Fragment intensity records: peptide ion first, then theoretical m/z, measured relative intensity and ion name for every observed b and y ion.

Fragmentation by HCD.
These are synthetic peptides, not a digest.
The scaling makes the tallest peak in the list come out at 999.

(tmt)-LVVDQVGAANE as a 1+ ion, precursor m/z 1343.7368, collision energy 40
m/z=262.103, I=10 (y2)
m/z=343.254, I=999 (b1)
m/z=442.323, I=609 (b2)
m/z=541.391, I=140 (b3)
m/z=656.418, I=589 (b4)
m/z=784.477, I=130 (b5)
m/z=883.545, I=20 (b6)
m/z=940.567, I=30 (b7)

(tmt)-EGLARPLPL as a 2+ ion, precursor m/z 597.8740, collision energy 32
m/z=229.155, I=999 (y2)
m/z=359.213, I=220 (b1)
m/z=378.732, I=430 (b5^2)
m/z=416.234, I=40 (b2)
m/z=427.258, I=30 (b6^2)
m/z=439.292, I=50 (y4)
m/z=483.800, I=390 (b7^2)
m/z=529.318, I=190 (b3)
m/z=532.327, I=100 (b8^2)
m/z=600.355, I=110 (b4)
m/z=666.430, I=70 (y6)
m/z=756.457, I=110 (b5)
m/z=779.514, I=50 (y7)
m/z=836.535, I=240 (y8)
m/z=966.593, I=70 (b7)

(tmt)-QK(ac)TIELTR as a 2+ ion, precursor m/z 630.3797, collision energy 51
m/z=175.119, I=999 (y1)
m/z=276.167, I=140 (y2)
m/z=358.229, I=539 (b1)
m/z=389.251, I=220 (y3)
m/z=518.293, I=50 (y4)
m/z=528.334, I=599 (b2)
m/z=629.382, I=519 (b3)
m/z=631.377, I=60 (y5)
m/z=732.425, I=40 (y6)
m/z=742.466, I=80 (b4)
m/z=871.509, I=50 (b5)

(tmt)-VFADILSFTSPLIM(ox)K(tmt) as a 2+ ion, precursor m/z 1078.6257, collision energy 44
m/z=329.239, I=490 (b1)
m/z=376.276, I=220 (y1)
m/z=476.307, I=270 (b2)
m/z=523.311, I=30 (y2)
m/z=547.344, I=120 (b3)
m/z=636.395, I=10 (y3)
m/z=662.371, I=999 (b4)
m/z=775.455, I=270 (b5)
m/z=846.532, I=10 (y5)
m/z=888.539, I=130 (b6)
m/z=975.571, I=80 (b7)
m/z=1122.640, I=10 (b8)
m/z=1223.687, I=20 (b9)

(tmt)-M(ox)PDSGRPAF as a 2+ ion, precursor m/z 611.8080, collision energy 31
m/z=166.086, I=20 (y1)
m/z=237.123, I=20 (y2)
m/z=334.176, I=260 (y3)
m/z=377.206, I=360 (b1)
m/z=423.709, I=20 (y8^2)
m/z=445.224, I=320 (b6^2)
m/z=474.258, I=10 (b2)
m/z=490.277, I=10 (y4)
m/z=529.269, I=60 (b8^2)
m/z=547.299, I=40 (y5)
m/z=589.285, I=360 (b3)
m/z=634.331, I=999 (y6)
m/z=676.317, I=30 (b4)
m/z=733.339, I=30 (b5)
m/z=749.358, I=20 (y7)
m/z=846.410, I=639 (y8)
m/z=889.440, I=10 (b6)

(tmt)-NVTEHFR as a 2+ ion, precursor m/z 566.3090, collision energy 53
m/z=175.119, I=729 (y1)
m/z=322.187, I=180 (y2)
m/z=344.213, I=999 (b1)
m/z=443.282, I=519 (b2)
m/z=459.246, I=180 (y3)
m/z=544.329, I=420 (b3)
m/z=588.289, I=40 (y4)
m/z=673.372, I=250 (b4)
m/z=689.337, I=20 (y5)
m/z=788.405, I=20 (y6)

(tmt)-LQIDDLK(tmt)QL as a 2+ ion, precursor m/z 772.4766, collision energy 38
m/z=343.254, I=709 (b1)
m/z=471.313, I=739 (b2)
m/z=584.397, I=210 (b3)
m/z=617.418, I=390 (y3)
m/z=642.900, I=609 (b7^2)
m/z=699.424, I=619 (b4)
m/z=706.929, I=330 (b8^2)
m/z=730.502, I=689 (y4)
m/z=814.451, I=999 (b5)
m/z=845.529, I=410 (y5)
m/z=927.535, I=190 (b6)
m/z=960.556, I=350 (y6)
m/z=1073.640, I=270 (y7)
m/z=1201.699, I=250 (y8)

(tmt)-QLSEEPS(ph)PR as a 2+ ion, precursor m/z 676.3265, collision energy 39
m/z=175.119, I=450 (y1)
m/z=272.172, I=999 (y2)
m/z=358.229, I=509 (b1)
m/z=471.313, I=260 (b2)
m/z=558.345, I=200 (b3)
m/z=687.387, I=480 (b4)
m/z=816.430, I=829 (b5)

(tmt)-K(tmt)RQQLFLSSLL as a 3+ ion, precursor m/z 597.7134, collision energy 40
m/z=132.102, I=340 (y1)
m/z=245.186, I=140 (y2)
m/z=372.268, I=30 (b2^2)
m/z=436.298, I=60 (b3^2)
m/z=500.327, I=210 (b4^2)
m/z=556.869, I=400 (b5^2)
m/z=587.428, I=20 (b1)
m/z=630.403, I=999 (b6^2)
m/z=686.945, I=579 (b7^2)
m/z=730.461, I=749 (b8^2)
m/z=773.977, I=340 (b9^2)
m/z=830.519, I=20 (b10^2)
m/z=1259.799, I=40 (b6)

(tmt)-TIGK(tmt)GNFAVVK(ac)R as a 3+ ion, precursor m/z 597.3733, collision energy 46
m/z=175.119, I=999 (y1)
m/z=331.218, I=579 (b1)
m/z=345.224, I=190 (y2)
m/z=429.794, I=130 (b4^2)
m/z=444.293, I=330 (y3)
m/z=458.305, I=150 (b5^2)
m/z=501.323, I=300 (b3)
m/z=515.326, I=799 (b6^2)
m/z=543.361, I=170 (y4)
m/z=588.861, I=779 (b7^2)
m/z=614.398, I=230 (y5)
m/z=624.379, I=759 (b8^2)
m/z=673.909, I=330 (y10^2)
m/z=730.451, I=80 (y11^2)
m/z=761.467, I=140 (y6)
m/z=875.510, I=120 (y7)
m/z=932.531, I=210 (y8)

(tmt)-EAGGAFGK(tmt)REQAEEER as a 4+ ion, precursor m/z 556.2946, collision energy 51
m/z=175.119, I=999 (y1)
m/z=304.162, I=679 (y2)
m/z=359.213, I=410 (b1)
m/z=430.250, I=240 (b2)
m/z=433.204, I=170 (y3)
m/z=444.931, I=10 (b9^3)
m/z=487.271, I=330 (b3)
m/z=487.945, I=20 (b10^3)
m/z=530.632, I=20 (b11^3)
m/z=544.293, I=759 (b4)
m/z=562.247, I=100 (y4)
m/z=579.302, I=10 (y13^3)
m/z=588.843, I=30 (b8^2)
m/z=615.330, I=380 (b5)
m/z=633.284, I=140 (y5)
m/z=702.376, I=40 (y9^2)
m/z=731.414, I=20 (b10^2)
m/z=761.342, I=100 (y6)
m/z=762.398, I=60 (b6)
m/z=804.421, I=30 (y11^2)
m/z=819.420, I=50 (b7)
m/z=890.385, I=90 (y7)
m/z=932.479, I=20 (y15^2)

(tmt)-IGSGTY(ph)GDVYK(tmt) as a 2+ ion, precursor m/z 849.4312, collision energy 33
m/z=343.254, I=999 (b1)
m/z=376.276, I=829 (y1)
m/z=400.276, I=400 (b2)
m/z=487.308, I=370 (b3)
m/z=539.339, I=480 (y2)
m/z=544.329, I=140 (b4)
m/z=638.407, I=879 (y3)
m/z=645.377, I=120 (b5)
m/z=678.308, I=10 (y10^2)
m/z=753.434, I=60 (y4)
m/z=888.407, I=50 (b6)
m/z=945.428, I=40 (b7)
m/z=1053.486, I=70 (y6)
m/z=1060.455, I=430 (b8)
m/z=1154.533, I=60 (y7)
m/z=1159.523, I=120 (b9)
m/z=1211.555, I=160 (y8)
m/z=1298.587, I=90 (y9)
m/z=1322.587, I=130 (b10)
m/z=1355.608, I=270 (y10)

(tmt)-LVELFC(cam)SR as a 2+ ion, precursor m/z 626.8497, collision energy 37
m/z=175.119, I=500 (y1)
m/z=262.151, I=170 (y2)
m/z=343.254, I=759 (b1)
m/z=422.182, I=110 (y3)
m/z=442.323, I=380 (b2)
m/z=569.250, I=150 (y4)
m/z=571.365, I=999 (b3)
m/z=682.334, I=490 (y5)
m/z=684.449, I=949 (b4)
m/z=811.377, I=370 (y6)
m/z=831.518, I=539 (b5)
m/z=910.445, I=709 (y7)
m/z=991.548, I=130 (b6)